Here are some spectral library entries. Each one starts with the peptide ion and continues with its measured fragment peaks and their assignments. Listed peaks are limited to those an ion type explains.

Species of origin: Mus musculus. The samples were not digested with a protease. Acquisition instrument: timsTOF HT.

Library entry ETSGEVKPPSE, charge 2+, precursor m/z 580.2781
213.084|18 = b2-H2O
274.104|56 = int. SGE
357.136|14 = b4-H2O
375.151|28 = b4
384.199|13 = y7-H2O²⁺
411.186|15 = y4-H2O
429.196|100 = y4
465.232|17 = y9²⁺
476.200|14 = a5
486.180|20 = b5-H2O
504.196|33 = b5
506.754|19 = b10²⁺
557.292|90 = y5
571.270|21 = prec-H2O²⁺
585.252|40 = b6-H2O
656.363|73 = y6
785.406|23 = y7
842.422|27 = y8
929.461|13 = y9
How sure: very strong, 99%

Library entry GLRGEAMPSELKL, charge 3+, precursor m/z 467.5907
242.185|3 = y2-H2O
260.192|2 = y2
296.122|3 = int. PSE-H2O
314.132|13 = int. PSE
343.705|16 = y6²⁺
358.179|2 = b7²⁺
373.281|4 = y3
384.232|4 = b4
400.219|2 = y7-H2O²⁺
427.217|18 = int. PSEL
484.309|2 = y4-H2O
502.323|5 = y4
513.277|21 = b5
555.317|6 = int. PSELK
556.320|23 = a6
566.306|2 = b6-H2O
584.317|100 = b6
589.355|20 = y5
668.399|4 = y6-H2O
686.410|60 = y6
687.361|24 = a7
715.357|43 = b7
How sure: very strong, 99%

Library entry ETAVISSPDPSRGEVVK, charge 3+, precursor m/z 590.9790
213.085|4 = b2-H2O
284.120|5 = b3-H2O
302.131|7 = b3
383.192|22 = b4-H2O
387.153|2 = int. SSPD
401.207|6 = b4
436.253|15 = y8²⁺
496.274|6 = b5-H2O
542.294|34 = y10²⁺
583.305|4 = b6-H2O
585.809|23 = y11²⁺
611.817|3 = b12-H2O²⁺
620.320|4 = y12-H2O²⁺
629.327|81 = y12²⁺
677.362|2 = y13-NH3²⁺
677.865|3 = y13-NH3²⁺ 13C
685.868|100 = y13²⁺
735.404|27 = y14²⁺
770.921|16 = y15²⁺
771.422|29 = y15²⁺ 13C
821.442|3 = y16²⁺
871.507|6 = y8
1083.589|3 = y10
How sure: very strong, 99%